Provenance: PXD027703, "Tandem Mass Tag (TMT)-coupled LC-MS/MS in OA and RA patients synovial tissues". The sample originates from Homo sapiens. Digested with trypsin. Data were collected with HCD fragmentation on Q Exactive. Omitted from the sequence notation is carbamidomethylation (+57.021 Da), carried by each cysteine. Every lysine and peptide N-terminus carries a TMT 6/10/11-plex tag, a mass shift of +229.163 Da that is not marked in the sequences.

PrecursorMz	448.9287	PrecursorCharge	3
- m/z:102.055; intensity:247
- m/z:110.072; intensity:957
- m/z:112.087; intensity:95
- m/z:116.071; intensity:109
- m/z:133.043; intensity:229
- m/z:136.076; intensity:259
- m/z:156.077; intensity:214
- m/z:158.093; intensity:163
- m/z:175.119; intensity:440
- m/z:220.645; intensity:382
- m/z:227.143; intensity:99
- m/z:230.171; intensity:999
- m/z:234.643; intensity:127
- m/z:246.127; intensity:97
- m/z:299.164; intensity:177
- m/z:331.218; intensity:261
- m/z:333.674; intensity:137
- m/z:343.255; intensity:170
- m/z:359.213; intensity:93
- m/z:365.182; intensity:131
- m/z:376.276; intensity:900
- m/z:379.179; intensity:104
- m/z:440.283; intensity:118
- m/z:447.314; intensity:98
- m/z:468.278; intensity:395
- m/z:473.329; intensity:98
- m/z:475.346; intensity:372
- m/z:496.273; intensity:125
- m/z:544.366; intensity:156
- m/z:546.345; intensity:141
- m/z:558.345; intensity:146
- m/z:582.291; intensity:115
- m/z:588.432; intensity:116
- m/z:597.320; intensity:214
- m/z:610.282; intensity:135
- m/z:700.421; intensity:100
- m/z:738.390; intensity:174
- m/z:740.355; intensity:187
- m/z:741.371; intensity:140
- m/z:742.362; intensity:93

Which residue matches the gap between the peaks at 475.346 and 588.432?
Observed difference: 113.086. Matching residue: leucine or isoleucine (L/I). Residue mass: 113.084.

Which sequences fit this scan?
THECLVK (prob. 0.99)

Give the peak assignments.
376.28 = y_1, 475.35 = y_2, 588.43 = y_3, 331.22 = b_1, 468.28 = b_2, 234.64 = b_2++, 597.32 = b_3, 299.16 = b_3++, 379.18 = b_4++, 440.28 = a_2, 102.06 = imm E, 110.07 = imm H, 133.04 = imm C(cam), 230.17 = whole tag

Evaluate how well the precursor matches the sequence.
The calculated m/z equals 448.9285; accordingly, the error equals +0.4 ppm.